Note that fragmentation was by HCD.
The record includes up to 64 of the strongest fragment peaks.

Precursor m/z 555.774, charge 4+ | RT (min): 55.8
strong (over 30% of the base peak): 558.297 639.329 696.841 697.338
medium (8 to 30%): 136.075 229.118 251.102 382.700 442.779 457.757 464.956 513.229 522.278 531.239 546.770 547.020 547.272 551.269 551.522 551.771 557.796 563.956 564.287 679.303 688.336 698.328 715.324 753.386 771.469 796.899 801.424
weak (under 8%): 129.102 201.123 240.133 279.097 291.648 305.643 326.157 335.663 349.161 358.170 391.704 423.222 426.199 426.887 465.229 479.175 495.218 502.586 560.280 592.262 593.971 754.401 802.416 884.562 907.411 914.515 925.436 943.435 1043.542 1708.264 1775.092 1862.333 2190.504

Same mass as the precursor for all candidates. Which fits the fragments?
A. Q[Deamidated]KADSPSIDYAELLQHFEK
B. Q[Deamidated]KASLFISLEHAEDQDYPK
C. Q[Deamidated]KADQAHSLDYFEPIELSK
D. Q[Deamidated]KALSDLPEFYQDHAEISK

Pick A, Q[Deamidated]KADSPSIDYAELLQHFEK. Matches (b and y ions) = 19 for A, 0 for B, 0 for C and 0 for D.

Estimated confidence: near certain, 99%
Fragment matches: y1-H2O 129.102; Imm-Y 136.075; internal-SI 201.123; internal-ID 229.118; b2-H2O 240.133; internal-DY-CO 251.102; internal-DY 279.097; b6-H2O++ 305.643; b7-H2O++ 349.161; b7++ 358.170; y3 423.222; b4-H2O 426.199; y7++ 457.757; internal-DYAE 479.175; y12+++ 502.586; b5-H2O 513.229; y8++ 522.278; b5 531.239; precursor-H2O++++ 551.269; precursor-NH3++++ 551.522; precursor-NH3++++ M+1 551.771; y9++ 557.796; y4 560.280; y14+++ 563.956; y14+++ M+1 564.287; y10++ 639.329; y5 688.336; y11++ 696.841; y11++ M+1 697.338; b7 715.324; y12++ 753.386; y13++ 796.899; y6 801.424; y7 914.515; b9 943.435; y8 1043.542